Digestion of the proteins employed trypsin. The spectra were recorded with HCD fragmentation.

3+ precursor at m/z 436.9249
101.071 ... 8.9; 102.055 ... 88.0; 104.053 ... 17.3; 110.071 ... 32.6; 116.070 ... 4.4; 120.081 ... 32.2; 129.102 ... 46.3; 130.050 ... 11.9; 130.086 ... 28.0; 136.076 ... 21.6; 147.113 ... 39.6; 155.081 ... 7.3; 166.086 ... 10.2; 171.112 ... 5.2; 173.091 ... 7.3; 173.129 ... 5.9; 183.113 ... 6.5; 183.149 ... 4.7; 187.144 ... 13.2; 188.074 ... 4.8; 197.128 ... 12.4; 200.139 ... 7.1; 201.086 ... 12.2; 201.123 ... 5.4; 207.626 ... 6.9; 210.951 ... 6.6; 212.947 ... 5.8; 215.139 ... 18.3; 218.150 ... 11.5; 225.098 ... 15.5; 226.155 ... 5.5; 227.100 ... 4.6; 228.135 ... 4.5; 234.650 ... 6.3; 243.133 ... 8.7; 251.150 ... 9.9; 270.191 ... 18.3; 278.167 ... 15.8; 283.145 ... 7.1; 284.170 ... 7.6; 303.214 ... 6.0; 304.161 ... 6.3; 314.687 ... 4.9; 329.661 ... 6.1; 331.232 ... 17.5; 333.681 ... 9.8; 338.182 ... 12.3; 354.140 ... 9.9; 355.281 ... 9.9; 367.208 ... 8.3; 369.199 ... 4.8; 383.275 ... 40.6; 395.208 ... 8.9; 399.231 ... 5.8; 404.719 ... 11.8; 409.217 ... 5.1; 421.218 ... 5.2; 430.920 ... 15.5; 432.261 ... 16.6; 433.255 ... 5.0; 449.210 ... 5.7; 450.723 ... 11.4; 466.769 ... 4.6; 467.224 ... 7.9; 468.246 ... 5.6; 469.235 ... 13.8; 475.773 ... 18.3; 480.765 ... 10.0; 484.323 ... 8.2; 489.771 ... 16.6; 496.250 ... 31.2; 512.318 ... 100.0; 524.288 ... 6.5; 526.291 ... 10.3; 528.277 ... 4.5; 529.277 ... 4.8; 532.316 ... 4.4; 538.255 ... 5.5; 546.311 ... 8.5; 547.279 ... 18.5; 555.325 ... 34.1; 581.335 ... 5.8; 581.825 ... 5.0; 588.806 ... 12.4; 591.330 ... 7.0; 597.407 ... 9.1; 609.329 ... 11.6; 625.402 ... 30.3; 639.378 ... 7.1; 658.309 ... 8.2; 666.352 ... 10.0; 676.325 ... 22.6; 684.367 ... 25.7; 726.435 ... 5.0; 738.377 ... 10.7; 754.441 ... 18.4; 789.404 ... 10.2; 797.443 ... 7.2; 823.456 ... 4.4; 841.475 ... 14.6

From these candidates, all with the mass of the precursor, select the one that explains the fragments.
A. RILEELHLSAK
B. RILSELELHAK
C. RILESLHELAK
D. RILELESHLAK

D = RILELESHLAK.

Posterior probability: 0.99
Interpreted peaks:
imm(E)	102.06
imm(H)	110.07
y1-H2O	129.10
y1-NH3	130.09
y1	147.11
y2-H2O	200.14
y2-NH3	201.12
int LE-CO	215.14
y2	218.15
int SH	225.10
y4++	234.65
int LE	243.13
int HL	251.15
b2	270.19
y5++	278.17
y3	331.23
y6-H2O++	333.68
int SHL	338.18
int ESH	354.14
a3	355.28
b3	383.28
y7++	399.23
int SHLA	409.22
parent-H2O+++	430.92
int LESH	467.22
b8-H2O++	480.77
a4	484.32
b8++	489.77
b4	512.32
b9++	546.31
y5	555.33
b10++	581.83
a5	597.41
b5	625.40
y6-H2O	666.35
y6	684.37
b6	754.44
y7	797.44
b7-H2O	823.46
b7	841.48